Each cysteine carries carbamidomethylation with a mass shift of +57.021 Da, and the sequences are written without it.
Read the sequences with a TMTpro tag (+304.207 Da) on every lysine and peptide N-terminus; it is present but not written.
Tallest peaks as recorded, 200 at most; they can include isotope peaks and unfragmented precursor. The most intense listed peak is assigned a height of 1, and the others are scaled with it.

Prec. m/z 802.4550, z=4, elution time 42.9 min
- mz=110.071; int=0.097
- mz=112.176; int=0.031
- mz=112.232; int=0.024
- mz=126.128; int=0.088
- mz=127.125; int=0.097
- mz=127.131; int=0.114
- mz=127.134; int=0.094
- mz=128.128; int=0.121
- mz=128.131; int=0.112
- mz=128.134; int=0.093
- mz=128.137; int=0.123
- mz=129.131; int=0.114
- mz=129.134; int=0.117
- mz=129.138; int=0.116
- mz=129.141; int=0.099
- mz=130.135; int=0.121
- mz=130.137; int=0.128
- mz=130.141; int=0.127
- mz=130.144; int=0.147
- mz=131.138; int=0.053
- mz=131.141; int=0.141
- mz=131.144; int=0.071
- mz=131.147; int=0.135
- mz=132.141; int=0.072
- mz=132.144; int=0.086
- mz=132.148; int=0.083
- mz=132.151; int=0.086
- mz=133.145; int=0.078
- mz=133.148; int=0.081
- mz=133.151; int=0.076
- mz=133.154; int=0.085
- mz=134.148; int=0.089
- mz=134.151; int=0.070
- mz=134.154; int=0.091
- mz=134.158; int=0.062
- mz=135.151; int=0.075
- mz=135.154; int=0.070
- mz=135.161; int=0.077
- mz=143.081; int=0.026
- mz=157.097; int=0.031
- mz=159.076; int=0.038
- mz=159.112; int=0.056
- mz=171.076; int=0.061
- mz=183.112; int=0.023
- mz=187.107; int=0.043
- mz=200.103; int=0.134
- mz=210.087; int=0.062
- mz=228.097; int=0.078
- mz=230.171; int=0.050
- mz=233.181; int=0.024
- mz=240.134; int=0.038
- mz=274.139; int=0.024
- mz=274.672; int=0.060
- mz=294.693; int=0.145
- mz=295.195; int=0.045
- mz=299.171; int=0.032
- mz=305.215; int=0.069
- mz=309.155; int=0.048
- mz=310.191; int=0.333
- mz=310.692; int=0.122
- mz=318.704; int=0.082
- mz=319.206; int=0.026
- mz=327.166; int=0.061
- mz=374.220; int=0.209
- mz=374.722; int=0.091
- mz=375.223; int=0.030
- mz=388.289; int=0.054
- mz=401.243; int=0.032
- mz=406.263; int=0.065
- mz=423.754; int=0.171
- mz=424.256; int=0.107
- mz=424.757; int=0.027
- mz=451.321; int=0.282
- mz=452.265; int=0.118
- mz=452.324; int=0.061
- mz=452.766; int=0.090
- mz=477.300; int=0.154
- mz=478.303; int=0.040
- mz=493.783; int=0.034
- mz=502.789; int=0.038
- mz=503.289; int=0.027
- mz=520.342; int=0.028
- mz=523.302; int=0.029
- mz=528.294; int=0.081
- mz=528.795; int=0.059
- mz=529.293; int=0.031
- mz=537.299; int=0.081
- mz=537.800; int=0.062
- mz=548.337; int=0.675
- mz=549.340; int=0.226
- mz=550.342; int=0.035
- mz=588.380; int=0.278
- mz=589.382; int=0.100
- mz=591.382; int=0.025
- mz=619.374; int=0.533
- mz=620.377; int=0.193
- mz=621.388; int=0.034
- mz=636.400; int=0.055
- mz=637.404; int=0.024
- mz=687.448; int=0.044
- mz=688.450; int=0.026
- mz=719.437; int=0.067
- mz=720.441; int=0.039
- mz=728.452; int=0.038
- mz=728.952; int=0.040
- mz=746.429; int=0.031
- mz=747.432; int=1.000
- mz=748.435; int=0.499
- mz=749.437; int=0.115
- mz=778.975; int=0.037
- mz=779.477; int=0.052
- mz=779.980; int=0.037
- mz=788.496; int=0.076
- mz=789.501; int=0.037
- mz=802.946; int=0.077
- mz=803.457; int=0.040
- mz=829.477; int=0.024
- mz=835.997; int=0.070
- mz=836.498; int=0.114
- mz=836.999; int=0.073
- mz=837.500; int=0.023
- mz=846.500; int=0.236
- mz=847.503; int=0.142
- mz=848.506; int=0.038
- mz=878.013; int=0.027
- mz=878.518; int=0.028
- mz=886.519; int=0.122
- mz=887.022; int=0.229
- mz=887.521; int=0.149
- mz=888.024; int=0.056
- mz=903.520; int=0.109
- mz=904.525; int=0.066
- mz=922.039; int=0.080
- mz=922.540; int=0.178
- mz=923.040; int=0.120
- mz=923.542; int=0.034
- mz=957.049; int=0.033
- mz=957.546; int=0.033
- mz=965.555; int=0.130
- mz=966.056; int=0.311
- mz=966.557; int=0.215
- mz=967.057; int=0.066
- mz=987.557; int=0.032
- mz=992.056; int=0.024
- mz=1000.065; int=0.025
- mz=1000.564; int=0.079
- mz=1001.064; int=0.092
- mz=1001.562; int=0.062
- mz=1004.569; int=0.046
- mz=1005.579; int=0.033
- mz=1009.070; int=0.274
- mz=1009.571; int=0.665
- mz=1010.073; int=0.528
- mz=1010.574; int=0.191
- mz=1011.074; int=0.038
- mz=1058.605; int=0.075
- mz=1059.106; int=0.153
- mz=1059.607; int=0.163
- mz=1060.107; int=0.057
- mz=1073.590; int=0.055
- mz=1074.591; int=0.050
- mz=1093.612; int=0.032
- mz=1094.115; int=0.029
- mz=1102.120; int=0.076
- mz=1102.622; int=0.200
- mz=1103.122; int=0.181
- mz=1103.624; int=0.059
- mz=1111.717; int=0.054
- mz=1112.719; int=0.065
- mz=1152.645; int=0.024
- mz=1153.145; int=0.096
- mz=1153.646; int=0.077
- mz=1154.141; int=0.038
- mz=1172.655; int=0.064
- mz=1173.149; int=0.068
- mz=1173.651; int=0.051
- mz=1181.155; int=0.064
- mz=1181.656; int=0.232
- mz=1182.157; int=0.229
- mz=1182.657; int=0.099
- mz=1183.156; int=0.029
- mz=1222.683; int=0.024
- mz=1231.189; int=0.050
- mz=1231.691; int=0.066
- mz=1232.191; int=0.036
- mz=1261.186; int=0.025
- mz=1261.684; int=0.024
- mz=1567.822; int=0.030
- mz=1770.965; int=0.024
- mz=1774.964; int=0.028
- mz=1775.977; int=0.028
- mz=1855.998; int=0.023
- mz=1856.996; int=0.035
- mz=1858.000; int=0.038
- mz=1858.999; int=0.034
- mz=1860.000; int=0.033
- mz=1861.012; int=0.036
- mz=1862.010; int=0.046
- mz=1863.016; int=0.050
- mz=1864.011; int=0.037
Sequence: TAAAQVGTSVSSATNTSTRPIITVHK [99%]
Chemical formula: C125[13C]14H238N36[15N]4O45
Calculated monoisotopic mass: 3205.7916 Da
Precursor error: -0.2 ppm
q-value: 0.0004
Organism: Homo sapiens
Precursor neutral mass: 3205.791 Da
Annotation: 110.071 (imm H), 126.128 (reporter ion), 127.125 (reporter ion), 127.131 (reporter ion), 127.134 (reporter ion), 128.128 (reporter ion), 128.131 (reporter ion), 128.134 (reporter ion), 128.137 (reporter ion), 129.131 (reporter ion), 129.134 (reporter ion), 129.138 (reporter ion), 129.141 (reporter ion), 130.135 (reporter ion), 130.137 (reporter ion), 130.141 (reporter ion), 130.144 (reporter ion), 131.138 (reporter ion), 131.141 (reporter ion), 131.144 (reporter ion), 131.147 (reporter ion), 132.141 (reporter ion), 132.144 (reporter ion), 132.148 (reporter ion), 132.151 (reporter ion), 133.145 (reporter ion), 133.148 (reporter ion), 133.151 (reporter ion), 133.154 (reporter ion), 134.148 (reporter ion), 134.151 (reporter ion), 134.154 (reporter ion), 134.158 (reporter ion), 135.151 (reporter ion), 135.154 (reporter ion), 135.161 (reporter ion), 143.081 (internal AA), 157.097 (internal VG), 159.076 (internal GT), 159.112 (internal SV-CO), 187.107 (internal SV), 200.103 (internal AQ), 274.139 (internal SVS), 294.693 (y2 2+), 295.195 (y2 2+ M+1), 299.171 (internal AQV), 305.215 (intact tag), 406.263 (b1), 451.321 (y1), 452.324 (y1 M+1), 477.300 (b2), 478.303 (b2 M+1), 520.342 (a3), 548.337 (b3), 549.340 (b3 M+1), 550.342 (b3 M+2), 588.380 (y2), 589.382 (y2 M+1), 591.382 (a4), 619.374 (b4), 620.377 (b4 M+1), 687.448 (y3), 688.450 (y3 M+1), 719.437 (a5), 720.441 (a5 M+1), 728.452 (y10 2+), 728.952 (y10 2+ M+1), 747.432 (b5), 748.435 (b5 M+1), 749.437 (b5 M+2), 778.975 (y11 2+), 779.477 (y11 2+ M+1), 779.980 (y11 2+ M+2), 788.496 (y4), 789.501 (y4 M+1), 829.477 (b6-NH3), 835.997 (y12 2+), 836.498 (y12 2+ M+1), 836.999 (y12 2+ M+2), 837.500 (y12 2+ M+3), 846.500 (b6), 847.503 (b6 M+1), 848.506 (b6 M+2), 878.013 (y13-NH3 2+), 878.518 (y13-NH3 2+ M+1), 886.519 (y13 2+), 887.022 (y13 2+ M+1), 887.521 (y13 2+ M+2), 888.024 (y13 2+ M+3), 903.520 (b7), 904.525 (b7 M+1), 922.039 (y14 2+), 957.049 (y15-NH3 2+), 957.546 (y15-NH3 2+ M+1), 965.555 (y15 2+), 1000.065 (y16-H2O 2+), 1000.564 (y16-NH3 2+), 1001.064 (y16-NH3 2+ M+1), 1001.562 (y16-NH3 2+ M+2), 1004.569 (b8), 1005.579 (b8 M+1), 1009.070 (y16 2+), 1058.605 (y17 2+), 1059.106 (y17 2+ M+1), 1059.607 (y17 2+ M+2), 1060.107 (y17 2+ M+3), 1073.590 (b9-H2O), 1074.591 (b9-H2O M+1), 1093.612 (y18-NH3 2+), 1094.115 (y18-NH3 2+ M+1), 1102.120 (y18 2+), 1111.717 (y7), 1112.719 (y7 M+1), 1152.645 (y19 2+), 1172.655 (b10-H2O), 1173.651 (b10-H2O M+1), 1181.155 (y20 2+)

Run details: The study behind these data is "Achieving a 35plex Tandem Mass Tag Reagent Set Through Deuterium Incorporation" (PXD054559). Sample: Homo sapiens. Sample conditions: material: cells. Protease for the digest: trypsin. Fragmentation mode: HCD.